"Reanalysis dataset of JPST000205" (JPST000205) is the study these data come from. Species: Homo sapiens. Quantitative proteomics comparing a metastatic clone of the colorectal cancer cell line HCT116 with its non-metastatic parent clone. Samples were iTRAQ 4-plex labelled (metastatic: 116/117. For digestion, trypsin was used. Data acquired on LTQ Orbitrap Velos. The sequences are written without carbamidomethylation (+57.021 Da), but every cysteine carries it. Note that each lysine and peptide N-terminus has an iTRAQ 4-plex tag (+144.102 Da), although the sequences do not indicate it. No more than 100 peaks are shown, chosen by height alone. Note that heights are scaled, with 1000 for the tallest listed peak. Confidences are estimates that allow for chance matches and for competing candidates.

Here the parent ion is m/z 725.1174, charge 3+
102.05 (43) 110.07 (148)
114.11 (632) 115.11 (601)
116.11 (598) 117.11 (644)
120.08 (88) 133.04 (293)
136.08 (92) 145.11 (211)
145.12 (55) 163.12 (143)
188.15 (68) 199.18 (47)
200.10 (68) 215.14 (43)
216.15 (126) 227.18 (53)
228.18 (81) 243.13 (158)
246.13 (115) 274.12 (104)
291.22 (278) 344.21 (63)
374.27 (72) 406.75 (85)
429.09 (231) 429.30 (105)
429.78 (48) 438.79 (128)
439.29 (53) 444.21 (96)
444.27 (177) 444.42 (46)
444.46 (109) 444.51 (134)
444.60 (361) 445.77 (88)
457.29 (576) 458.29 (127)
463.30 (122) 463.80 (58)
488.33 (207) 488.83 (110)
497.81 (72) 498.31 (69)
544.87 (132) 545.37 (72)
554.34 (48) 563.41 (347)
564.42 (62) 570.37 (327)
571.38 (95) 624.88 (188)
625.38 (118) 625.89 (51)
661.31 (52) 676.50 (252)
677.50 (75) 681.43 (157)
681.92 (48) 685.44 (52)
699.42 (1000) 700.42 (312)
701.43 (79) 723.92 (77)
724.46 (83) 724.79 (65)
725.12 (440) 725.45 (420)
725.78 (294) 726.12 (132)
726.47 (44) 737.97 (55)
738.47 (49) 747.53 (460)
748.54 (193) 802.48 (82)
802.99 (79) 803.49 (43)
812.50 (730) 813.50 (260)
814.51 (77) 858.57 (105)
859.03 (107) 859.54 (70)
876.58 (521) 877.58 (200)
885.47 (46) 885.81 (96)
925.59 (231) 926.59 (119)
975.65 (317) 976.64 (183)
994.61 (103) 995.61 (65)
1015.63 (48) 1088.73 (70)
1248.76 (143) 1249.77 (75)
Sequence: AQIIELLCIVEALKK
Conf.: firm
Chemical formula: C91[13C]9H177N22[15N]3O25S
Precursor error: +1.0 ppm
Bond coverage: 14 of 14
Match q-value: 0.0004
Organism: Homo sapiens
Fragment assignments:
m/z 102.05: E immonium
m/z 114.11: tag reporter
m/z 115.11: tag reporter
m/z 116.11: tag reporter
m/z 117.11: tag reporter
m/z 133.04: C(cam) immonium
m/z 145.11: cleaved tag
m/z 188.15: a1
m/z 199.18: int II-CO
m/z 215.14: int IE-CO
m/z 216.15: b1
m/z 227.18: int II
m/z 243.13: int IE
m/z 246.13: int LC-CO
m/z 274.12: int LC
m/z 291.22: y1
m/z 344.21: b2
m/z 374.27: y4^2
m/z 429.30: a3
m/z 429.78: y5-H2O^2
m/z 438.79: y5^2
m/z 439.29: y5^2 13C
m/z 457.29: b3
m/z 458.29: b3 13C
m/z 488.33: y6^2
m/z 488.83: y6^2 13C
m/z 544.87: y7^2
m/z 545.37: y7^2 13C
m/z 563.41: y2
m/z 564.42: y2 13C
m/z 570.37: b4
m/z 571.38: b4 13C
m/z 624.88: y8^2
m/z 625.38: y8^2 13C
m/z 625.89: y8^2 13C2
m/z 676.50: y3
m/z 677.50: y3 13C
m/z 681.43: y9^2
m/z 681.92: y9^2 13C
m/z 699.42: b5
m/z 700.42: b5 13C
m/z 701.43: b5 13C2
m/z 725.12: prec^3
m/z 725.45: prec^3 13C
m/z 725.78: prec^3 13C2
m/z 726.12: prec^3 13C3
m/z 737.97: y10^2
m/z 738.47: y10^2 13C
m/z 747.53: y4
m/z 748.54: y4 13C
m/z 802.48: y11^2
m/z 802.99: y11^2 13C
m/z 803.49: y11^2 13C2
m/z 812.50: b6
m/z 813.50: b6 13C
m/z 814.51: b6 13C2
m/z 858.57: y5-H2O
m/z 859.03: y12^2
m/z 859.54: y12^2 13C
m/z 876.58: y5
m/z 877.58: y5 13C
m/z 925.59: b7
m/z 926.59: b7 13C
m/z 975.65: y6
m/z 976.64: y6 13C
m/z 1088.73: y7
m/z 1248.76: y8
m/z 1249.77: y8 13C